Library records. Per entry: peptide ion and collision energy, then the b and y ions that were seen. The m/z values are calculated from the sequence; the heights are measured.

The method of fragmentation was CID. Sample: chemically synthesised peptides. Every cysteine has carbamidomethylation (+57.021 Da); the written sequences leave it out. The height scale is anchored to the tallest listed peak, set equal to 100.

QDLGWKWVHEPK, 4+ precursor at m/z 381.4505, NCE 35
122.586	1	y2++
147.113	2	y1
187.108	1	y3++
203.783	1	y5+++
244.093	31	b2
244.166	31	y2
255.637	2	y4++
265.810	1	y6+++
305.171	1	y5++
308.508	2	y7+++
357.177	1	b3
370.535	7	y8+++
373.208	10	y3
389.542	100	y9+++
398.211	6	y6++
414.198	1	b4
427.212	47	b10+++
427.236	47	y10+++
457.730	1	b7++
459.563	8	b11+++
462.259	16	y7++
465.579	12	y11+++
507.264	1	b8++
510.267	4	y4
555.298	1	y8++
575.793	1	b9++
600.278	1	b5
609.336	1	y5
640.315	1	b10++
640.351	1	y10++
795.415	1	y6

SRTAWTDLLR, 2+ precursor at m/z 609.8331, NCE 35
175.119	5	y1
244.140	4	b2
288.203	2	y2
345.188	2	b3
352.180	1	b6++
401.287	81	y3
402.224	9	y6++
409.693	1	b7++
416.225	2	b4
466.235	3	b8++
488.267	1	y8++
516.314	6	y4
522.777	3	b9++
566.317	8	y9++
602.305	7	b5
617.362	9	y5
703.352	4	b6
803.441	14	y6
818.379	100	b7
874.478	11	y7
931.463	16	b8
975.526	23	y8
1044.547	21	b9
1131.627	1	y9

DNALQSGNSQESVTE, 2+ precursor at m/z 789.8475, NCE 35
230.077	6	b2
249.108	36	y2
301.114	23	b3
348.177	3	y3
414.198	33	b4
435.209	10	y4
542.257	39	b5
564.251	12	y5
629.289	13	b6
686.310	5	b7
692.310	9	y6
779.342	17	y7
800.353	7	b8
887.385	9	b9
893.385	8	y8
950.406	20	y9
1015.444	13	b10
1037.438	100	y10
1144.487	27	b11
1165.497	37	y11
1231.519	8	b12
1278.581	7	y12
1330.587	88	b13
1349.618	1	y13
1431.635	2	b14

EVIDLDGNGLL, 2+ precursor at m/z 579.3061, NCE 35
229.118	3	b2
245.186	7	y2
302.207	1	y3
342.202	3	b3
416.250	2	y4
457.229	16	b4
473.272	5	y5
570.313	100	b5
588.299	1	y6
685.340	2	b6
701.383	1	y7
742.362	1	b7
816.410	1	y8
856.405	1	b8
913.426	7	b9
929.494	5	y9
1026.510	5	b10
1028.562	1	y10

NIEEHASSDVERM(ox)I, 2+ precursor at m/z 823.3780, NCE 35
279.137	3	y2
357.177	11	b3
391.177	3	b7++
435.238	20	y3
486.219	10	b4
492.207	9	b9++
512.242	6	y9++
541.741	3	b10++
564.281	17	y4
580.772	18	y10++
606.262	9	b11++
623.278	30	b5
645.293	9	y11++
663.349	45	y5
684.313	42	b12++
694.315	44	b6
709.814	29	y12++
757.831	100	b13++
778.376	44	y6
781.348	31	b7
865.408	23	y7
868.380	12	b8
952.440	58	y8
983.406	41	b9
1023.478	68	y9
1082.475	18	b10
1160.536	32	y10
1211.517	16	b11
1289.579	21	y11
1367.619	6	b12
1418.622	12	y12
1531.706	1	y13

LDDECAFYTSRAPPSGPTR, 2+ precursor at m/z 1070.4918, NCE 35
344.145	1	b3
373.219	1	y3
430.241	2	y4
469.762	1	y9++
473.188	1	b4
513.278	1	y10++
517.273	1	y5
563.802	1	y11++
614.326	2	y6
633.218	1	b5
645.333	2	y12++
704.256	2	b6
711.378	29	y7
715.306	1	b12++
718.868	1	y13++
754.386	5	y14++
782.416	13	y8
812.359	1	b14++
834.402	23	y15++
884.386	1	b16++
898.923	100	y16++
938.517	11	y9
983.436	1	b18++
1013.950	5	y18++
1014.387	5	b8
1025.549	3	y10
1126.596	1	y11
1202.467	8	b10
1289.660	1	y12
1358.568	10	b11
1429.605	14	b12
1436.728	1	y13
1507.765	1	y14
1526.658	1	b13
1667.796	1	y15
1710.743	1	b15
1767.764	1	b16
1965.865	1	b18

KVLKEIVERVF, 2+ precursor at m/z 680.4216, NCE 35
228.171	4	b2
265.155	2	y2
325.187	2	y5++
341.255	9	b3
356.242	1	b6++
421.256	23	y3
446.250	1	y7++
469.350	18	b4
470.297	14	b8++
510.298	12	y8++
548.348	42	b9++
550.298	22	y4
566.840	40	y9++
597.882	100	b10++
598.392	89	b5
616.374	38	y10++
649.367	50	y5
711.476	9	b6
762.451	43	y6
810.545	13	b7
891.493	68	y7
939.587	14	b8
1019.588	32	y8
1095.688	1	b9
1132.672	28	y9
1194.757	3	b10
1231.741	5	y10

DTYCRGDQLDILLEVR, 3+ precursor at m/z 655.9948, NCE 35
202.119	1	y3++
217.082	2	b2
274.187	15	y2
315.203	2	y5++
348.642	2	b5++
371.745	4	y6++
377.153	2	b6++
380.145	1	b3
403.230	42	y3
429.258	2	y7++
434.666	3	b7++
485.800	2	y8++
498.696	11	b8++
516.314	89	y4
540.176	6	b4
549.830	6	y9++
555.238	34	b9++
607.343	7	y10++
612.751	44	b10++
629.398	83	y5
669.293	69	b11++
696.277	3	b5
713.904	4	y12++
725.835	100	b12++
742.482	24	y6
753.298	5	b6
782.377	45	b13++
793.920	16	y13++
846.898	38	b14++
857.509	41	y7
868.325	12	b7
875.451	30	y14++
970.593	6	y8
996.384	6	b8
1098.652	2	y9
1109.468	4	b9
1213.679	1	y10
1224.495	8	b10
1337.579	3	b11
1450.663	1	b12

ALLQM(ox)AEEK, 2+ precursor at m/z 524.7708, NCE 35
185.128	15	b2
276.155	8	y2
298.213	12	b3
312.139	1	y5++
376.168	4	y6++
405.198	6	y3
426.271	5	b4
432.710	100	y7++
476.235	11	y4
489.252	12	y8++
573.307	6	b5
623.271	25	y5
644.344	5	b6
751.329	51	y6
773.386	12	b7
864.413	53	y7
902.429	10	b8
977.497	1	y8

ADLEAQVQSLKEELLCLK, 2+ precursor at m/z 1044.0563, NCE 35
300.155	1	b3
420.228	19	y3
429.198	6	b4
500.235	8	b5
533.312	10	y4
573.334	1	y9++
592.320	1	b11++
628.294	10	b6
646.396	14	y5
680.879	2	y11++
721.362	5	b13++
727.362	17	b7
730.413	4	y12++
775.438	14	y6
794.442	11	y13++
829.961	41	y14++
834.446	3	b15++
855.421	10	b8
894.482	13	y15++
904.481	26	y7
914.461	4	b16++
942.453	15	b9
951.024	100	y16++
1008.538	5	y17++
1032.576	24	y8
1055.537	7	b10
1145.660	14	y9
1183.632	2	b11
1232.692	48	y10
1312.674	9	b12
1360.750	44	y11
1441.717	11	b13
1459.819	30	y12
1554.801	7	b14
1587.877	11	y13
1658.915	6	y14
1667.885	9	b15
1787.957	1	y15
1827.916	4	b16
1941.000	1	b17